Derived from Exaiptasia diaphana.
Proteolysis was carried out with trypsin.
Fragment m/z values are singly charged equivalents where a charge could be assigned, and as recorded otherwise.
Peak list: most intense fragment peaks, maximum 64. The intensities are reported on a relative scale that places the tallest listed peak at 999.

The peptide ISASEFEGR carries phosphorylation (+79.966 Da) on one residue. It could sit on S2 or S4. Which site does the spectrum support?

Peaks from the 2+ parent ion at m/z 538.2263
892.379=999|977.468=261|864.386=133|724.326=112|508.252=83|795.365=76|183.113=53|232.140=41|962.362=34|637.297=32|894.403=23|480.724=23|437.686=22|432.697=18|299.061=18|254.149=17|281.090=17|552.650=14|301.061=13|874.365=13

The modification resides on S2; written in full, IS[Phospho]ASEFEGR. The ions b2 at 281.090, y6 at 724.326 and y7 at 795.365 fit S2 and not S4.

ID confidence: 0.99
Fragment matches:
* 232.140 = y2
* 508.252 = y4
* 637.297 = y5
* 724.326 = y6
* 795.365 = y7
* 962.362 = y8
* 281.090 = b2
* 864.386 = y8-H3PO4
* 432.697 = y8-H3PO4(2+)
* 183.113 = b2-H3PO4
* 254.149 = b3-H3PO4